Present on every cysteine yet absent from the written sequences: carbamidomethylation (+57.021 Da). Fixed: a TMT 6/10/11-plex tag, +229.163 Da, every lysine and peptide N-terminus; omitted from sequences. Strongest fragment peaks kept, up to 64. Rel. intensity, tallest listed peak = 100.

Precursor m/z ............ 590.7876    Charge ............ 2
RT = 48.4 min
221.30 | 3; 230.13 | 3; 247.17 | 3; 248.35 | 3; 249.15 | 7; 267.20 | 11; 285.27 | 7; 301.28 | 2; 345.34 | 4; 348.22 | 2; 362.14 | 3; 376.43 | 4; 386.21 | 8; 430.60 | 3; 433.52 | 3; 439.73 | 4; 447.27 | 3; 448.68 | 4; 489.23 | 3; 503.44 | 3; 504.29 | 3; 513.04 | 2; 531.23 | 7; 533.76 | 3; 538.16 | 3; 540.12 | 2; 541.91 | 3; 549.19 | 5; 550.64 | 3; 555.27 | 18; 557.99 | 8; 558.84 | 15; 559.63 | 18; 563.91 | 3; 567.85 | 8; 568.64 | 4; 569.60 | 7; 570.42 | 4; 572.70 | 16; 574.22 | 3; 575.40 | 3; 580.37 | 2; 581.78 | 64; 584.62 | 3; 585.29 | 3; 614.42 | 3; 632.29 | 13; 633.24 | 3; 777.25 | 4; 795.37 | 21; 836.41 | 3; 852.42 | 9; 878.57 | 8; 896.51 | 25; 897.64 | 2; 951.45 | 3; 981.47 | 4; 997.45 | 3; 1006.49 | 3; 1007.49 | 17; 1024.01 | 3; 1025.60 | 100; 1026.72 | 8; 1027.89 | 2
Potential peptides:
- DSVTYTEH, probability 99%
Mods: only the fixed ones
Elemental formula: C48[13C]4H78N11[15N]O19
Theoretical neutral mass: 1179.5611 Da
Mass error: -0.4 ppm
Share of listed intensity explained: 58%
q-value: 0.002
Protein match: Histone H4 (PAPYR_1215, A0ABQ8UHJ3)
Protein positions: 69-76
Specificity: one end was not made by the enzyme
Peak labels: 267.20 y2-H2O, 285.27 y2, 345.34 b1, 386.21 y3, 503.44 a3, 549.19 y4, 581.78 p-H2O(2+), 614.42 b4-H2O, 632.29 b4, 633.24 b4 isotope, 795.37 b5, 836.41 y7, 878.57 b6-H2O, 896.51 b6, 897.64 b6 isotope, 1007.49 b7-H2O, 1025.60 b7, 1026.72 b7 isotope

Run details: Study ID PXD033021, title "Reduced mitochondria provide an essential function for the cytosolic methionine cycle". The origin of the sample is Paratrimastix pyriformis. The sample: material: cells; tmt channels: differential centrifugation subcellular fractions (LOPIT). Proteins were proteolysed with trypsin. The instrument was Orbitrap Fusion, and the fragmentation method was CID. Expect fragment mass errors of up to 0.5 m/z.